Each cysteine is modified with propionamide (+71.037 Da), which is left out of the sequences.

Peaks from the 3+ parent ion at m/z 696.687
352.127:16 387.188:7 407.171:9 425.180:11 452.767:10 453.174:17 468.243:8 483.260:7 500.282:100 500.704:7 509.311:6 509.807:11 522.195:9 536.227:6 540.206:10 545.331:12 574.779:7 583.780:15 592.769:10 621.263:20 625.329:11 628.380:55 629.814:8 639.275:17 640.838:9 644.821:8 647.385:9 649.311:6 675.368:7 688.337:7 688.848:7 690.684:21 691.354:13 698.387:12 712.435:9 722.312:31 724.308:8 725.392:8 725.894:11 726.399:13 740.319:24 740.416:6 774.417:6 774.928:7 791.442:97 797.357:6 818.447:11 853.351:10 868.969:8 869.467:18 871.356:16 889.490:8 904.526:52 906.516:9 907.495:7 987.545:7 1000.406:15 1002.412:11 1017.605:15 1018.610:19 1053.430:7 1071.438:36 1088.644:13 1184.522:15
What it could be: not identified
Measured neutral mass: 2087.039 Da

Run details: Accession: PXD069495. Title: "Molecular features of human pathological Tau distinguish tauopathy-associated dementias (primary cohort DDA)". The sample under study is from Homo sapiens. Sample details: material: cerebral cortex; clinical group: chronic traumatic encephalopathy; extract: sarkosyl-insoluble fraction. Proteolysis: trypsin. Mass spectrometer used: timsTOF Pro.